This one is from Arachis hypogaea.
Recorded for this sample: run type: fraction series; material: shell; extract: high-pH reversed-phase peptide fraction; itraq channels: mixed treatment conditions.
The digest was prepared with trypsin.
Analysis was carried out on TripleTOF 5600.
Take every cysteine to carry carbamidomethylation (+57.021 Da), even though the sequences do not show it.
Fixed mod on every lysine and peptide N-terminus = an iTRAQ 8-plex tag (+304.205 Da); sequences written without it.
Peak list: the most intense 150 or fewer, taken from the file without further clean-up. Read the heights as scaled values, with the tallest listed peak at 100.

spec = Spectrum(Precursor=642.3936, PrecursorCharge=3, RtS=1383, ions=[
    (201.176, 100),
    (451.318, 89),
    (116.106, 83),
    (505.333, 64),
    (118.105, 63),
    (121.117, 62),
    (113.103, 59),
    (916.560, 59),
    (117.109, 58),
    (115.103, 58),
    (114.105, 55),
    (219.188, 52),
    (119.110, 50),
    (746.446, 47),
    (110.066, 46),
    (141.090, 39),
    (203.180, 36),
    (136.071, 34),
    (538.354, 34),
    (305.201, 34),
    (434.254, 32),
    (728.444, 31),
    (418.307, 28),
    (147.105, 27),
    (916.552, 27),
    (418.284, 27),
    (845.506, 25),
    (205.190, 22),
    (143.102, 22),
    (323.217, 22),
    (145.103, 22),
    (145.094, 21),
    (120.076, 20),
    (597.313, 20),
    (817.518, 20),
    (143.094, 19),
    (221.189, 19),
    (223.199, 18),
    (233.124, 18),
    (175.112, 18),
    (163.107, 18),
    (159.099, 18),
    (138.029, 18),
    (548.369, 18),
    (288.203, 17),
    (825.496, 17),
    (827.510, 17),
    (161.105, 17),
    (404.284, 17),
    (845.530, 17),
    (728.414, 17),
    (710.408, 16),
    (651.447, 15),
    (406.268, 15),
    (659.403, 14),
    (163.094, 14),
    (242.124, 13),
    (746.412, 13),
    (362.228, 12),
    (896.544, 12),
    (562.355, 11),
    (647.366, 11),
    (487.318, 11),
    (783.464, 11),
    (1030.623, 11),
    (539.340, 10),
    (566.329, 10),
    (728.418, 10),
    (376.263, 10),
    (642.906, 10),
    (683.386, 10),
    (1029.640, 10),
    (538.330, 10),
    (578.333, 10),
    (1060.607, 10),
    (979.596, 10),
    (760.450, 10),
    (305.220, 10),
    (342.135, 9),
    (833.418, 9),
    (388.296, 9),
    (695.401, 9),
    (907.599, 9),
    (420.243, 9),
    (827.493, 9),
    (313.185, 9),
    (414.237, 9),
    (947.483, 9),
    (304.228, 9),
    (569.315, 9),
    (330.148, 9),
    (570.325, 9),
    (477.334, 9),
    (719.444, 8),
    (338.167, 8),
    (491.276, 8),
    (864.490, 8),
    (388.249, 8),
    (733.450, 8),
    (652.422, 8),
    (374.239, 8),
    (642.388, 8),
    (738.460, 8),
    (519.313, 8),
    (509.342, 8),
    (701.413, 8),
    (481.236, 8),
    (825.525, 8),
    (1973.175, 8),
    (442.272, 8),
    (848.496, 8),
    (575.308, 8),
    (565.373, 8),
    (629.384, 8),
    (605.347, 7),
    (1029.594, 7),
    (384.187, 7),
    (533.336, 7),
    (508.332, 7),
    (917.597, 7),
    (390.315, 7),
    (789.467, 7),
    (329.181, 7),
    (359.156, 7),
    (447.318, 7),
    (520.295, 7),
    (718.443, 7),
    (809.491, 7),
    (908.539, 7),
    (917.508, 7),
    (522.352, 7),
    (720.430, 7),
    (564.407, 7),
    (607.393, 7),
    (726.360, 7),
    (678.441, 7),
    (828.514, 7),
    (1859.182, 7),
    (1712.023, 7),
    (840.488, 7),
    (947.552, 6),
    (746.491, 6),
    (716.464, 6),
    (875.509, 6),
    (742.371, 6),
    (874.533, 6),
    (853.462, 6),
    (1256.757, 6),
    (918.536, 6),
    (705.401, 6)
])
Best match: LSPGSVAIASSISK (99%)
Mods: only the fixed ones
Formula: C71[13C]14H149N21[15N]2O26
Calculated monoisotopic mass: 1924.1455 Da
Mass error: +7.0 ppm
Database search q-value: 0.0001
Observed mass: 1924.159 Da
Stretches of unproven order: P3-G4
Annotated peaks: 113.103 [reporter ion], 114.105 [reporter ion], 115.103 [reporter ion], 116.106 [reporter ion], 117.109 [reporter ion], 118.105 [reporter ion], 119.110 [reporter ion], 121.117 [reporter ion], 418.307 [b1], 451.318 [y1], 477.334 [a2], 487.318 [b2-H2O], 505.333 [b2], 538.354 [y2], 651.447 [y3], 659.403 [b4], 718.443 [a5], 728.418 [b5-H2O], 738.460 [y4], 746.446 [b5], 817.518 [a6], 825.496 [y5], 827.493 [b6-H2O], 845.506 [b6], 896.544 [y6], 916.552 [b7], 1029.640 [b8]